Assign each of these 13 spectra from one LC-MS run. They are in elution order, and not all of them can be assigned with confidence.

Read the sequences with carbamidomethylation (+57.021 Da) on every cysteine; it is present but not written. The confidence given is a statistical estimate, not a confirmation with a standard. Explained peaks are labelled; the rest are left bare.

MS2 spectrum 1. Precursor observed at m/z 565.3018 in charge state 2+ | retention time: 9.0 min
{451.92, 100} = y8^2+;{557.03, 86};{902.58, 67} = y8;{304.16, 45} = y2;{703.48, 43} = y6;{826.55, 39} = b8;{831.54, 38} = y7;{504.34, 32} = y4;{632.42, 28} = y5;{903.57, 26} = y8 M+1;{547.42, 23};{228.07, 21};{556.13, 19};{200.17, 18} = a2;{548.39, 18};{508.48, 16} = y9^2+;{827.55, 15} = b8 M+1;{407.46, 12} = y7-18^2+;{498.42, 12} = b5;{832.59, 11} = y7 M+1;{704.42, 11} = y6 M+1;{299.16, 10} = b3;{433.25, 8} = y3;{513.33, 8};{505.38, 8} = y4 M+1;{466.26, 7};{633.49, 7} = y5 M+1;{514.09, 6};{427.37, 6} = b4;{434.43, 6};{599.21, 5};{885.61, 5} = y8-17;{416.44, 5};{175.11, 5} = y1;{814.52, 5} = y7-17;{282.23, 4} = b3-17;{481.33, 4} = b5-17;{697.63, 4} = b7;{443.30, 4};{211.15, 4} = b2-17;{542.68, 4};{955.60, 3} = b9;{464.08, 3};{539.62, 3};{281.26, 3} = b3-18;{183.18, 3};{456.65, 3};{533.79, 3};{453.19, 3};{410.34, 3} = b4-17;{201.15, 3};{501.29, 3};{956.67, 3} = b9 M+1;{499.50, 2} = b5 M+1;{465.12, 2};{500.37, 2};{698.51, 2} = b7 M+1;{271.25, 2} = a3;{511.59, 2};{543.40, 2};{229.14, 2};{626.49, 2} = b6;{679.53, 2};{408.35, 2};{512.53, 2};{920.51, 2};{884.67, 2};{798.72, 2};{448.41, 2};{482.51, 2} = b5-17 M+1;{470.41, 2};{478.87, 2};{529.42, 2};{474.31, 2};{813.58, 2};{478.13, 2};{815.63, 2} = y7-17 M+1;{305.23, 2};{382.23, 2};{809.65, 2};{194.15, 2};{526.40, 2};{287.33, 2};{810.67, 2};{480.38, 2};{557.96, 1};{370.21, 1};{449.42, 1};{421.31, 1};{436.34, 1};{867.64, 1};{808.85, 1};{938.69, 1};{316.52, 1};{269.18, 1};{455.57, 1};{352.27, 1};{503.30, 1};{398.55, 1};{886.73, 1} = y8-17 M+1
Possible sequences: {"NIAQAKAEER": "confident"}

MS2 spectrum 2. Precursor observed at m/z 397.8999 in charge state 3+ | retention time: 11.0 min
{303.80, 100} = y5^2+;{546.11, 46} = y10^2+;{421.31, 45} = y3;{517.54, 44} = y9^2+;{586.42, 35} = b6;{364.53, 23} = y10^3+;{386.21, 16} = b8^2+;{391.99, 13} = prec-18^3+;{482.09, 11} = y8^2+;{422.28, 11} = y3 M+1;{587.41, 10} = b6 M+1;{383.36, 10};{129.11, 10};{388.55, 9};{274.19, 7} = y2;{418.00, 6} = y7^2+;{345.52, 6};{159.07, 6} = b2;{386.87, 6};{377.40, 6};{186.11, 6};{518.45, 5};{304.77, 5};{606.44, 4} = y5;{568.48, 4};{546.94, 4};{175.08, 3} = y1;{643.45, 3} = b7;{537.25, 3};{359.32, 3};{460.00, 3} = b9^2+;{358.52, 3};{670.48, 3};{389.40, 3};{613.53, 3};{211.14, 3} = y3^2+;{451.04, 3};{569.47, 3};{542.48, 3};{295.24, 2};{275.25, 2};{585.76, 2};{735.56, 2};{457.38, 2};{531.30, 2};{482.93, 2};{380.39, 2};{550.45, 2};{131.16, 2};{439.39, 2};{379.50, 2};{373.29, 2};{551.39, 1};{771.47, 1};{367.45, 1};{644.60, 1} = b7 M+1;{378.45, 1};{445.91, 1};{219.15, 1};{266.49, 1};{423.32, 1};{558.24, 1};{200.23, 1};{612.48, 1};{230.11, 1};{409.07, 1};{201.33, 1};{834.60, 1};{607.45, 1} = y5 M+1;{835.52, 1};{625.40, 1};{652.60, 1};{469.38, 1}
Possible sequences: {"TGAKVEGKFVR": "confident"}

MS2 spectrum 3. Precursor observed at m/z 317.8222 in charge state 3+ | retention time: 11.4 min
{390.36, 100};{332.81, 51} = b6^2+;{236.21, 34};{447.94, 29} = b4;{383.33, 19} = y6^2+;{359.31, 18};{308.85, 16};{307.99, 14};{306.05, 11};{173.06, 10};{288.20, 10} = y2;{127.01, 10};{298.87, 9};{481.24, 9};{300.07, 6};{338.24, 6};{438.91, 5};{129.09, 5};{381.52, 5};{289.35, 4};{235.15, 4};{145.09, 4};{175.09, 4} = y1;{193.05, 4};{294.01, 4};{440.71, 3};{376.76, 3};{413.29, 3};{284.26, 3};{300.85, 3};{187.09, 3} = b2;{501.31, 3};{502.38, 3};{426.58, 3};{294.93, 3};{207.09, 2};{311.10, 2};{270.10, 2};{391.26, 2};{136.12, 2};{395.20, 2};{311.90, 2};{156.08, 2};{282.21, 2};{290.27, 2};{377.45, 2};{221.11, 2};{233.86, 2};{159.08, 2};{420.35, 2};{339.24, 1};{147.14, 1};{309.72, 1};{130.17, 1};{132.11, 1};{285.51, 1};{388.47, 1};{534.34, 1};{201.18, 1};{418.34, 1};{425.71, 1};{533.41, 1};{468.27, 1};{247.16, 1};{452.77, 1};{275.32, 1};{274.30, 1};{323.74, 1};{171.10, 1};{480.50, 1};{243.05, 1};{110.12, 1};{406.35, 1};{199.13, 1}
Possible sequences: {"DANFESLR": "probable"}

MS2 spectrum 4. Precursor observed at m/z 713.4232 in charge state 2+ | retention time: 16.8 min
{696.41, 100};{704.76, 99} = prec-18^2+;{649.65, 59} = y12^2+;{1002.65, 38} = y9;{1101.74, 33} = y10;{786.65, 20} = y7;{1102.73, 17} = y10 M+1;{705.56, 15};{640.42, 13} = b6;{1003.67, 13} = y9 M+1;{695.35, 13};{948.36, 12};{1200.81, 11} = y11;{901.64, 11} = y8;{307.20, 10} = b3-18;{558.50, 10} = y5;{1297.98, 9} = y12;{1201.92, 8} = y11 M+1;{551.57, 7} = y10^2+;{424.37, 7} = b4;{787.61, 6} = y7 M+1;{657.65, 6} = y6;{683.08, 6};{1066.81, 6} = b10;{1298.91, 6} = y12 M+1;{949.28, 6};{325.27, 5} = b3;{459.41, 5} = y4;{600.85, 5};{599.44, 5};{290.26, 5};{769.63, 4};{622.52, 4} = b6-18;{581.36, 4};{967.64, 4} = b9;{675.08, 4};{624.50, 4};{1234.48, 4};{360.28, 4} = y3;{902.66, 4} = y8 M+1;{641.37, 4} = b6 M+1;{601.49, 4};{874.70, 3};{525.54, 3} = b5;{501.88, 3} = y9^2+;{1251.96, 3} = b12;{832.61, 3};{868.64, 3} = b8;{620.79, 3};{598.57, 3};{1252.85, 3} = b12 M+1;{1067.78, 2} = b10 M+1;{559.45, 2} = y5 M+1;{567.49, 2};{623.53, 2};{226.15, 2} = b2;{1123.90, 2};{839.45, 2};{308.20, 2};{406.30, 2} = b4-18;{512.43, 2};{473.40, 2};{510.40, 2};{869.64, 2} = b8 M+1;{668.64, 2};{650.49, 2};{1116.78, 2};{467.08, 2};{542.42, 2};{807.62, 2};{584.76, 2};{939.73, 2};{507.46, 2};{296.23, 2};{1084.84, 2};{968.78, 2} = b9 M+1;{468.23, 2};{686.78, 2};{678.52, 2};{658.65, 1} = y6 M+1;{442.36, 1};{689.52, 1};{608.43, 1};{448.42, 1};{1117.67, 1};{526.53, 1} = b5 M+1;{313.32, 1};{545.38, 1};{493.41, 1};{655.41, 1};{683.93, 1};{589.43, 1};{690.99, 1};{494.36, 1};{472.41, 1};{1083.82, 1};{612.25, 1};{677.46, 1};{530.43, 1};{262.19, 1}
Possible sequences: {"KPVVTDEVVVGKR": "confident"}

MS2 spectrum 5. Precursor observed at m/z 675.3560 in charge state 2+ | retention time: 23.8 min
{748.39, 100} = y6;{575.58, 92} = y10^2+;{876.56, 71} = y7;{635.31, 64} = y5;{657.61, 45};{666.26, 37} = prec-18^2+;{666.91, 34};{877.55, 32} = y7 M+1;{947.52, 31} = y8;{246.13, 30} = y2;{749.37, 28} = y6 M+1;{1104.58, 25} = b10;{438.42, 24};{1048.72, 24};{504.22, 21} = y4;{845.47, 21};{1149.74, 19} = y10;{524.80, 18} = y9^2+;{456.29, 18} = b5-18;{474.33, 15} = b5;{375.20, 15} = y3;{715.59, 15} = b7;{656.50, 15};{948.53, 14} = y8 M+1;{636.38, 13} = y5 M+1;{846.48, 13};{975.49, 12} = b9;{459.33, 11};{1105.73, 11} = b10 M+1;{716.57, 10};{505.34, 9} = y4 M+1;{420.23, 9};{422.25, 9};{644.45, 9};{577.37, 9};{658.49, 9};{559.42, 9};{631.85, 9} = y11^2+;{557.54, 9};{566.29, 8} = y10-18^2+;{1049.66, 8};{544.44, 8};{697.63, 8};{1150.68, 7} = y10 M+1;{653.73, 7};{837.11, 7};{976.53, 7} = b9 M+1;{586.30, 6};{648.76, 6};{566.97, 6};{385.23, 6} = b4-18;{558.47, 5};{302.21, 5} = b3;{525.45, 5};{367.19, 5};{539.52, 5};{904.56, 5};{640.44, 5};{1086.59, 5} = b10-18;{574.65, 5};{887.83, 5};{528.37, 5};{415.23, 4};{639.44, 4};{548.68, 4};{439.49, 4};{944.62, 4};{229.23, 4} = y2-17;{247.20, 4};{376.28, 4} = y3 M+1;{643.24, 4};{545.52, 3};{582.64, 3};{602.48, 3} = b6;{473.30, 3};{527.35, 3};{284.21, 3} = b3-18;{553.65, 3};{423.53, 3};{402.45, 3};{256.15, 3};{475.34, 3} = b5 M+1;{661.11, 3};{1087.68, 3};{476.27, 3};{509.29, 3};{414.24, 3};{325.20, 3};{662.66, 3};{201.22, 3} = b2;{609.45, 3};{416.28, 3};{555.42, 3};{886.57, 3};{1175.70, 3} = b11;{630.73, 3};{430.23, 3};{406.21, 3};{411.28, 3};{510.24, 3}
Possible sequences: {"SLTTAKIMEEAR": "confident"}

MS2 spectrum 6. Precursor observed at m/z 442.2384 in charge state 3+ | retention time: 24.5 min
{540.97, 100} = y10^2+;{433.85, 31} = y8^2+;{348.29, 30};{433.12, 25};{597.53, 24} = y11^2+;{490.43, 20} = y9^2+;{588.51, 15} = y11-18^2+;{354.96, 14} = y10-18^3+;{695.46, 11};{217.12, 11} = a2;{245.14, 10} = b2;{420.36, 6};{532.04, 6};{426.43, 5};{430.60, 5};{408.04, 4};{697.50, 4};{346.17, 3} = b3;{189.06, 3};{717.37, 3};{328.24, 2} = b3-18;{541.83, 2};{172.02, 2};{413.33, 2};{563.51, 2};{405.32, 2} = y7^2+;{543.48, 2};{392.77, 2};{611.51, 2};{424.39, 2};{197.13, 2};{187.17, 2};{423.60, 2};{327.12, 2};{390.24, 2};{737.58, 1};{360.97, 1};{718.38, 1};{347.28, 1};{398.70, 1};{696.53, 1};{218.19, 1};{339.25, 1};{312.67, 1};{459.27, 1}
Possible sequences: {"MLTIGGKSFQSR": "confident"}

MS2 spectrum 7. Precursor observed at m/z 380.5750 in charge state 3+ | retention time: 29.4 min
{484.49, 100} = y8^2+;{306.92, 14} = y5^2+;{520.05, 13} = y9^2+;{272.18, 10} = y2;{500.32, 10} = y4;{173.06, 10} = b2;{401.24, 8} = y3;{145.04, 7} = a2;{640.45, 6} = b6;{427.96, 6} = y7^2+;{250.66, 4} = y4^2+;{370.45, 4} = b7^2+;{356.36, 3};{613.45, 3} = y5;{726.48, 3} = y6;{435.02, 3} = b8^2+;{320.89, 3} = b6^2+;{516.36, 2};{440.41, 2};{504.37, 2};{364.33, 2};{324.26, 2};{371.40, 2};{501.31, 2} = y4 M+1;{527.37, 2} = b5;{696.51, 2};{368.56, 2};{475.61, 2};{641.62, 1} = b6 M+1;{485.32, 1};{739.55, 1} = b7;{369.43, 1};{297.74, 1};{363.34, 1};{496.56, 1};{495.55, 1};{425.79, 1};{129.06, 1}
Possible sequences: {"TAIKLIVEPR": "confident"}

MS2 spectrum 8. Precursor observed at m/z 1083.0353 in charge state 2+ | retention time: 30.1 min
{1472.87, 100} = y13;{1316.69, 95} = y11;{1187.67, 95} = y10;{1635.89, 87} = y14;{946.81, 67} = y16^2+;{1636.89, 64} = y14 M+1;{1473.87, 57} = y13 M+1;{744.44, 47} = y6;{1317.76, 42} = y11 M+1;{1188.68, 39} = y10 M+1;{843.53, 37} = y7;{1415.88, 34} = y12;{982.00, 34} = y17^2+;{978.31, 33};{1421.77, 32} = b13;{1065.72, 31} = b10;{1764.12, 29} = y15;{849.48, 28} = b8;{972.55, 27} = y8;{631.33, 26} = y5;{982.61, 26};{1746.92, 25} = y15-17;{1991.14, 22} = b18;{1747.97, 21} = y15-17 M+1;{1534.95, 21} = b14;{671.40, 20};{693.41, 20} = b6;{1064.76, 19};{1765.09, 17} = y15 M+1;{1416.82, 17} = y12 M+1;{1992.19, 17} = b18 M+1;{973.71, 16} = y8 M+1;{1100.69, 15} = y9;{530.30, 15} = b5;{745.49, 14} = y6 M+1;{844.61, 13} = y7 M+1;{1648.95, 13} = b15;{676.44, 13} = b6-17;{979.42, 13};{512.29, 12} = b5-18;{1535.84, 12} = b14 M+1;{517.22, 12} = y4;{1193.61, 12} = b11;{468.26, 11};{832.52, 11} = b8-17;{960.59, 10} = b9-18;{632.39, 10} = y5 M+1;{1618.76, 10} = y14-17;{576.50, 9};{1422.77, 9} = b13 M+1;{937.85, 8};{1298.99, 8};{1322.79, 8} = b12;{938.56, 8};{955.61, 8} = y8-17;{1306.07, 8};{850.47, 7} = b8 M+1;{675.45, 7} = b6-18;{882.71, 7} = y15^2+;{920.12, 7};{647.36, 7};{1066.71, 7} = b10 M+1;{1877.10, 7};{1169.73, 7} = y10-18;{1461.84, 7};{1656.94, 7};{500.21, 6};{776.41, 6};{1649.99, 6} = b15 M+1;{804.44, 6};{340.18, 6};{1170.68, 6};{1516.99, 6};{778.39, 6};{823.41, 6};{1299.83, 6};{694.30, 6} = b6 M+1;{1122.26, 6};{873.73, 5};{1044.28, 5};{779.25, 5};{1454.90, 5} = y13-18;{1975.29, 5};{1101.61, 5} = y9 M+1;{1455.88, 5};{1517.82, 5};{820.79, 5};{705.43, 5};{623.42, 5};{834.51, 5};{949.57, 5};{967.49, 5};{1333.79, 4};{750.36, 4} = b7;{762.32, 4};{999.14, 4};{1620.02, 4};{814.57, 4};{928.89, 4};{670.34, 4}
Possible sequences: {"AMAKQYGVESQEVLNQVDR": "confident"}

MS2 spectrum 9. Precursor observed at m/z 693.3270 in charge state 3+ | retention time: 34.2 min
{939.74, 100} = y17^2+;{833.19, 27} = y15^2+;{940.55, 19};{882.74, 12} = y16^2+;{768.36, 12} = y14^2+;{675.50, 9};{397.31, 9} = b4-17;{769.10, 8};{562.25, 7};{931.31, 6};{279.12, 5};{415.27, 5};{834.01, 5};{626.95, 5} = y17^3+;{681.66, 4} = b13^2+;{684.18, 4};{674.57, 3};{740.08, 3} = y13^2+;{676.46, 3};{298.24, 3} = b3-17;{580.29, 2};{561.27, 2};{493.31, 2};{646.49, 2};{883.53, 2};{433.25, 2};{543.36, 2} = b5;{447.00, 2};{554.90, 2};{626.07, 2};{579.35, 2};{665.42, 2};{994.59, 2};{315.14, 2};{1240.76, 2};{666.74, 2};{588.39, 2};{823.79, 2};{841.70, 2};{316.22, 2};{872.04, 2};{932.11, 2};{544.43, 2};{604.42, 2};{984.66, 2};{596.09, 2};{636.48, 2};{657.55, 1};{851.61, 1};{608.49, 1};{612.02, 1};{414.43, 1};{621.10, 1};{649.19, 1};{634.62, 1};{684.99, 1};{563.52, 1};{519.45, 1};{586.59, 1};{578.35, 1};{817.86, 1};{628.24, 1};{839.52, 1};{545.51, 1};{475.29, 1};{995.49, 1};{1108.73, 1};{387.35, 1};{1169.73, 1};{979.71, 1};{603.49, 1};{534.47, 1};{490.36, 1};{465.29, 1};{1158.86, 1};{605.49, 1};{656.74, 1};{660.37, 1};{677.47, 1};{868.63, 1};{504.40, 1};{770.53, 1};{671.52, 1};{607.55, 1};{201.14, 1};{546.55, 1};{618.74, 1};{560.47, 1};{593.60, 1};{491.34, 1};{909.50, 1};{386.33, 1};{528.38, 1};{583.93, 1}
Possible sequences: {"TVNVEGGMMAWEGETKPKN": "confident"}

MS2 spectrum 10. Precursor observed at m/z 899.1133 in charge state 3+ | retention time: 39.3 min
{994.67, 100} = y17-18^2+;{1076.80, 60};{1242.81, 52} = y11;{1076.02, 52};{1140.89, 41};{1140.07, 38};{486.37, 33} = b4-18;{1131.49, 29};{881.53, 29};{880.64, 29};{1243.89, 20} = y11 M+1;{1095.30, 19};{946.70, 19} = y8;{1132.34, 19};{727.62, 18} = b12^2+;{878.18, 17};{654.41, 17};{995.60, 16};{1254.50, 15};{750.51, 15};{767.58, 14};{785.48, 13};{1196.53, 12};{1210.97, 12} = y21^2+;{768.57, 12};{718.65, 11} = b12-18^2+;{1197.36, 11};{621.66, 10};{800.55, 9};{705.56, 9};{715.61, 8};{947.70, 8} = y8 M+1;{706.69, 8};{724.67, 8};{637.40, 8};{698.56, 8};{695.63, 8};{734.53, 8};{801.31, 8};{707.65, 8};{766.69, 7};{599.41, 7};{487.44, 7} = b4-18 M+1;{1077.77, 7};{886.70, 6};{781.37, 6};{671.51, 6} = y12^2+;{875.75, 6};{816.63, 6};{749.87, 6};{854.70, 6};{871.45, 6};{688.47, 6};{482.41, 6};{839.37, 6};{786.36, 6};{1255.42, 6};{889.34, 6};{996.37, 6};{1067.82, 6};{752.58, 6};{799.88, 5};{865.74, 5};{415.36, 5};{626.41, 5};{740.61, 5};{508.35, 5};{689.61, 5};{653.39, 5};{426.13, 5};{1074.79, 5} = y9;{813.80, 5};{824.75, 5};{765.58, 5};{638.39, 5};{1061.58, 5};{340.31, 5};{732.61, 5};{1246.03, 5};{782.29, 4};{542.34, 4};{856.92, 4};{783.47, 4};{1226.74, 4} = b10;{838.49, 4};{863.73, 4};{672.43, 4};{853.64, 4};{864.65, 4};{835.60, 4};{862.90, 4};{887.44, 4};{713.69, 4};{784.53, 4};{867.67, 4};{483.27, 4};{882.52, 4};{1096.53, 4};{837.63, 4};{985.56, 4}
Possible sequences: {"M(+15.99)KNNADYIEMKVPAQPEYVGIIR": "likely"}

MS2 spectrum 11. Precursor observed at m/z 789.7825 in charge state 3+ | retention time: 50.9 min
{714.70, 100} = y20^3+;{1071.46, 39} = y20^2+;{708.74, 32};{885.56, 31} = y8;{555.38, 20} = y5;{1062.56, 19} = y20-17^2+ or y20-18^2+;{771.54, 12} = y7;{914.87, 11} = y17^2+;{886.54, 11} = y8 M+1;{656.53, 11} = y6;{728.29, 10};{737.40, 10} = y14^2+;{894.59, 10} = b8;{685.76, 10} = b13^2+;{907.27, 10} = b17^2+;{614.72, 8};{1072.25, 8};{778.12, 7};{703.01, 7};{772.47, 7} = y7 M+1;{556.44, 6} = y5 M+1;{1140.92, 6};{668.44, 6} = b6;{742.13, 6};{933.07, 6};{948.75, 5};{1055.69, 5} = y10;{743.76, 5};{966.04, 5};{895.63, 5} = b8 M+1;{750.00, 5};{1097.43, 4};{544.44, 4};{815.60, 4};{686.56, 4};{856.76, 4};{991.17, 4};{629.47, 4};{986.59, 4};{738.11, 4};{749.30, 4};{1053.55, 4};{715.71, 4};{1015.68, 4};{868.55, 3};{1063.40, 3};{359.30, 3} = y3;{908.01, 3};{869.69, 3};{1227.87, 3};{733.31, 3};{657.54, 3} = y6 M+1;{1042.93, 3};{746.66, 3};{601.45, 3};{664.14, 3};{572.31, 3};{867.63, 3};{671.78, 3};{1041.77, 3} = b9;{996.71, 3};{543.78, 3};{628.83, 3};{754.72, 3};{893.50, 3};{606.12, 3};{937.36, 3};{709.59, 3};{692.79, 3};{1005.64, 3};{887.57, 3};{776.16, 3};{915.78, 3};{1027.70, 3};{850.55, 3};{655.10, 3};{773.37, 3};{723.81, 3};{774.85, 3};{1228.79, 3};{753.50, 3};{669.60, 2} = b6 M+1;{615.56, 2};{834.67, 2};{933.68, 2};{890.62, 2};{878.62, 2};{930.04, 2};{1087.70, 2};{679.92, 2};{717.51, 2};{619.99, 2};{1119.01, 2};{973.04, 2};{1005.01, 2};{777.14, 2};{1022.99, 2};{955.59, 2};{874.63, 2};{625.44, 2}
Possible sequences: {"LLPSEKLIFVGDGINDTPVLAR": "confident"}

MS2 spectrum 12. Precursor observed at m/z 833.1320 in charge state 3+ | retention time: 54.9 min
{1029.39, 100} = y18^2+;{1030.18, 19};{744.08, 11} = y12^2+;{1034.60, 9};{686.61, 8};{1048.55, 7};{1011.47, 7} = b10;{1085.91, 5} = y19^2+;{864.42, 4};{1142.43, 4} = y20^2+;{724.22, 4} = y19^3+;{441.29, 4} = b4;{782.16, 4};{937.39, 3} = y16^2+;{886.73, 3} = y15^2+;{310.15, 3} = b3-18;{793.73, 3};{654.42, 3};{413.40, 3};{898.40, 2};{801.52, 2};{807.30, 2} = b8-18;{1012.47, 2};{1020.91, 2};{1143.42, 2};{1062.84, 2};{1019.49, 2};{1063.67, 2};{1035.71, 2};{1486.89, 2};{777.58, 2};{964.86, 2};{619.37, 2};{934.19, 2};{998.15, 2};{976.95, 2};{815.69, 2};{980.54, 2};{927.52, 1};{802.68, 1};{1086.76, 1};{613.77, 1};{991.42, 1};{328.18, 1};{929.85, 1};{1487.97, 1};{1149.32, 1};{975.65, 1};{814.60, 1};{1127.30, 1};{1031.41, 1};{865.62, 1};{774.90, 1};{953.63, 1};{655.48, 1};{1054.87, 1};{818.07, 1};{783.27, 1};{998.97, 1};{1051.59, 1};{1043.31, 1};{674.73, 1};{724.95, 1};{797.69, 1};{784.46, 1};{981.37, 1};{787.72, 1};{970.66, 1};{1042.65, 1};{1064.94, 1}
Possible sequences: {"LTLLPSTVSVPYPVCVKFLHQV": "probable"}

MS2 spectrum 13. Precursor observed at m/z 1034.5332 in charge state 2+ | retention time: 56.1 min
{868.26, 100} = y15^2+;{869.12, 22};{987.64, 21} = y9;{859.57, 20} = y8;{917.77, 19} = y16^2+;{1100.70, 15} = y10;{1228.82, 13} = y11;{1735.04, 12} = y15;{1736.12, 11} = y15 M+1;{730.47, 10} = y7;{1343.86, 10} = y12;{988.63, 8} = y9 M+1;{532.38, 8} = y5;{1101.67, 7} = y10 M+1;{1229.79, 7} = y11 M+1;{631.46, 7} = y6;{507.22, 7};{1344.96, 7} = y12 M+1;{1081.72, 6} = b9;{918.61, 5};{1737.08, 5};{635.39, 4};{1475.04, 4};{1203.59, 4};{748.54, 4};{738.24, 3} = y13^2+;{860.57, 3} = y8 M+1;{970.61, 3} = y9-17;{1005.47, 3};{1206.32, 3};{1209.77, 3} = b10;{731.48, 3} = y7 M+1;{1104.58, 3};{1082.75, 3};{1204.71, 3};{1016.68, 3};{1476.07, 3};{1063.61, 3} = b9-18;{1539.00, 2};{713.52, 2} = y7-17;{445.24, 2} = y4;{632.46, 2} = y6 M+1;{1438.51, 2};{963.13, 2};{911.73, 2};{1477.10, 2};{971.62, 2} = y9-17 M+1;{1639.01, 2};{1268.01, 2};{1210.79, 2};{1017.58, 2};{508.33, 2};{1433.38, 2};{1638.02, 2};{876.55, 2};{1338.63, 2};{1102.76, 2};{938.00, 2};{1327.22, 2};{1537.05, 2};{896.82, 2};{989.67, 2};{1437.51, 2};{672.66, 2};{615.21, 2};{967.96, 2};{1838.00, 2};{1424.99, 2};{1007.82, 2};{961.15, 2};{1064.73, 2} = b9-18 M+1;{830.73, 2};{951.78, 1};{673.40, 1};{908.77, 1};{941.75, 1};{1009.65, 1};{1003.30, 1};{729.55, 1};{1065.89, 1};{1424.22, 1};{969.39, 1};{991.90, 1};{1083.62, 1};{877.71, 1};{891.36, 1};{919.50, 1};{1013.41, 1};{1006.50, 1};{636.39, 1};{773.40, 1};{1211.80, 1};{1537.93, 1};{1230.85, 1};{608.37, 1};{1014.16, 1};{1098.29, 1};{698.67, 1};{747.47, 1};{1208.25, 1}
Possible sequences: {"SFVPYMDKIQEVVSNVGR": "confident"}

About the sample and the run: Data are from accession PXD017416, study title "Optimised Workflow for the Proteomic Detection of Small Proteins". Sample: Bacillus subtilis subsp. subtilis str. 168. It compares small protein enrichment on small-pore solid phase material, alternative proteases to trypsin (Lys-C, Arg-C, chymotrypsin) and a proteogenomic search database, and applies the protocol to cells grown under 14 conditions. Experimental condition: strain: 168 trp+; material: cells (intracellular proteins); extract: Arg-C digest; method: LTQ Orbitrap Elite, CID. Proteins were proteolysed with trypsin. For these spectra the fragmentation method was CID. MS2 resolution: low (0.5 m/z tolerance).